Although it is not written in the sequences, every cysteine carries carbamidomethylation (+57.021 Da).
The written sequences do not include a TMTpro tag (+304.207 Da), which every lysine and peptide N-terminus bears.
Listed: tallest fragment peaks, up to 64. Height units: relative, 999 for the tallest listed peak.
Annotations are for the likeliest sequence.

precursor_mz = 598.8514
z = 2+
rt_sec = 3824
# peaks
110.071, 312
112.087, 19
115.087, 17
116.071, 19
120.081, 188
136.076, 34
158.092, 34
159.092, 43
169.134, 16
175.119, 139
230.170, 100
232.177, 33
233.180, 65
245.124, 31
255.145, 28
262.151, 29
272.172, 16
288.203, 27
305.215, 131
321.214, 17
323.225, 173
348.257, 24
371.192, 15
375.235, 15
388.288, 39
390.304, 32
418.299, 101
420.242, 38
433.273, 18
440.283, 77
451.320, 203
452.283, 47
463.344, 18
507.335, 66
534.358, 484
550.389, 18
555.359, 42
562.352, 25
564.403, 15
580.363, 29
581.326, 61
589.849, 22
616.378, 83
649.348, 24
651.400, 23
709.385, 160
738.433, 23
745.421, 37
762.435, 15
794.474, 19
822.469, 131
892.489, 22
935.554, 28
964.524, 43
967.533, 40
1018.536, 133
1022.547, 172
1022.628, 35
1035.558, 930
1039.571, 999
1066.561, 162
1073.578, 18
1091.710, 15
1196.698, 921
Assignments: 175.119 = y_1 +R | 262.151 = y_2 +S | 375.235 = y_3 +I | 616.378 = y_5 +QL | 745.421 = y_6 +E | 452.283 = b_1 +F | 581.326 = b_2 +E | 709.385 = b_3 +Q | 822.469 = b_4 +L | 935.554 = b_5 +I | 158.092 = y_1-NH3 | 245.124 = y_2-NH3 | 794.474 = a_4 | 589.849 = parent-H2O^2 | 1196.698 = parent | 112.087 = immonium R-NH3 | 120.081 = immonium F | 305.215 = whole tag
Candidate: FEQLISR
Match confidence: 90%
Not ruled out: none found
Precursor mass error: -0.3 ppm; Explained intensity: 30%; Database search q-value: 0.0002; Protein: Pre-mRNA-splicing factor SYF1 (Xab2, Q99PK0); Location: 334-340; Protein's organism: Rattus norvegicus; Observed mass: 1195.688 Da; Order taken from the database: none

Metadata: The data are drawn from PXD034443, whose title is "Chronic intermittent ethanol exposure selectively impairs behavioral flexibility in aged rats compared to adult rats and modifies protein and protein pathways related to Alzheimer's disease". Organism of origin: Rattus norvegicus. Recorded for this sample: material: hippocampus; time: aged (70 weeks old at start); tmt mix: ethanol gavage and water gavage rats; fraction: 9. Enzymatic digestion was performed using trypsin. Instrument used: Q Exactive HF.